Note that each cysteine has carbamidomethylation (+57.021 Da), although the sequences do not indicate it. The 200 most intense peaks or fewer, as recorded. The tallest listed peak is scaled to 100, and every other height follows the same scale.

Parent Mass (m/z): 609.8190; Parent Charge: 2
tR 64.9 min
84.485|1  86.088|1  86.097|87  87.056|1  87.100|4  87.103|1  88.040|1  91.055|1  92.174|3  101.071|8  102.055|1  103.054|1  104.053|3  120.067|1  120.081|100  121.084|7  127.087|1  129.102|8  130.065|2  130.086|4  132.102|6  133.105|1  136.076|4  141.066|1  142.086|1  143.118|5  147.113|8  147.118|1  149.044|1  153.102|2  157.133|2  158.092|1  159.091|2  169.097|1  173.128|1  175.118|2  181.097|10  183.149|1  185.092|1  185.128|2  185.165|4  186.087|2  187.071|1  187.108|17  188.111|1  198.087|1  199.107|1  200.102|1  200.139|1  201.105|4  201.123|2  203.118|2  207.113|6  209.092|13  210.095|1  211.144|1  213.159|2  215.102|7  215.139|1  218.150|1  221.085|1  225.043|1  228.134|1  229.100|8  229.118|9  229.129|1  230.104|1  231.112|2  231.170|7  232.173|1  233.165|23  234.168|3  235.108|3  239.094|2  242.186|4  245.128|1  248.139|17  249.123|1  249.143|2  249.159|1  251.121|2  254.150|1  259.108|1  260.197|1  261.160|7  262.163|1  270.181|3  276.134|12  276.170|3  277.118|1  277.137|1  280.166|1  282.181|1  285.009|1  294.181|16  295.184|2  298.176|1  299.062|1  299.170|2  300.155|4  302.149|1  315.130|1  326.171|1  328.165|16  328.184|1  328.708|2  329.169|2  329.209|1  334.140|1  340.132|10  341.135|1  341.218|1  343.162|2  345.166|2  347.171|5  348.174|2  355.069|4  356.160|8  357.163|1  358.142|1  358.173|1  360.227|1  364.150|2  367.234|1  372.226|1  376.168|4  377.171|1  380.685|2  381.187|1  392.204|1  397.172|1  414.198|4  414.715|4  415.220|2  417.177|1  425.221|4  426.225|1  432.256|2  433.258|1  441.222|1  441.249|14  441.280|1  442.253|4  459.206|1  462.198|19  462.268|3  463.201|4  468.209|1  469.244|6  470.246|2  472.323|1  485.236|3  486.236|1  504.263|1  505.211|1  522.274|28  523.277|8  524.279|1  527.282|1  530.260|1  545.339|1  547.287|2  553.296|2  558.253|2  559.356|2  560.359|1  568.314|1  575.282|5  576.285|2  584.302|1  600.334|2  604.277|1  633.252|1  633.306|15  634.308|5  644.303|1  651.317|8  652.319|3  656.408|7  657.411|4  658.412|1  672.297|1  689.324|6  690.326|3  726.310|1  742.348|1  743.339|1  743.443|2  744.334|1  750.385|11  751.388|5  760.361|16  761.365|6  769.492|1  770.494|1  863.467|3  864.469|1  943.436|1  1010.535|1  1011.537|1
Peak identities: imm L/I = 86.097 | imm L/I isotope = 87.100 | imm Q = 101.071 | imm E = 102.055 | imm M = 104.053 | imm F = 120.081 | imm F isotope = 121.084 | y1-18 = 129.102 | y1-17 = 130.086 | y1 = 147.113 | a2 = 181.097 | int LV-28 = 185.165 | int PM-28 = 201.105 | int VE-28 = 201.123 | b2 = 209.092 | b2 isotope = 210.095 | int LV = 213.159 | int PM = 229.100 | int VE = 229.118 | int PM isotope = 230.104 | int FL-28 = 233.165 | int FL-28 isotope = 234.168 | int PF = 245.128 | int FL = 261.160 | int FL isotope = 262.163 | y2-18 = 276.170 | y2 = 294.181 | y2 isotope = 295.184 | int VEP = 326.171 | a3 = 328.165 | a3 isotope = 329.169 | int EPM-18 = 340.132 | int EPM-18 isotope = 341.135 | b3 = 356.160 | b3 isotope = 357.163 | int EPM = 358.142 | int FLV = 360.227 | int PMF = 376.168 | int PMF isotope = 377.171 | y3 = 425.221 | y3 isotope = 426.225 | a4 = 441.249 | a4 isotope = 442.253 | b4 = 469.244 | b4 isotope = 470.246 | y4-18 = 504.263 | int EPMF = 505.211 | y4 = 522.274 | y4 isotope = 523.277 | y4 2nd isotope = 524.279 | b5 = 568.314 | y5-18 = 633.306 | y5-18 isotope = 634.308 | y5 = 651.317 | y5 isotope = 652.319 | y6 = 750.385 | y6 isotope = 751.388 | y7 = 863.467 | y7 isotope = 864.469 | y8 = 1010.535 | y8 isotope = 1011.537
Best hit: [Gln->pyro-Glu]-QPFLVEPMFK - fairly confident
Monoisotopic mass: 1217.6155 Da; Share of listed intensity explained: 62%; Bonds covered: 8 of 9; Protein match: Iron(III) ABC transporter, periplasmic iron-compound-binding protein (fbpA, B6EL20); Position in protein: 32-41; Taxon: Aliivibrio salmonicida; Stretches of unproven order: Q1-P2

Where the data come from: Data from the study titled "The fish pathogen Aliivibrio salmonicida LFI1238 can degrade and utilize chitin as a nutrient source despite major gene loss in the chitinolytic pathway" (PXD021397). Biological source: Aliivibrio salmonicida LFI1238. Sample details: strain: LFI1238; medium: minimal medium with 1% beta-chitin as sole carbon source; time: mid-exponential phase. The proteins were cleaved with trypsin. Instrument: Q Exactive; fragmentation: HCD.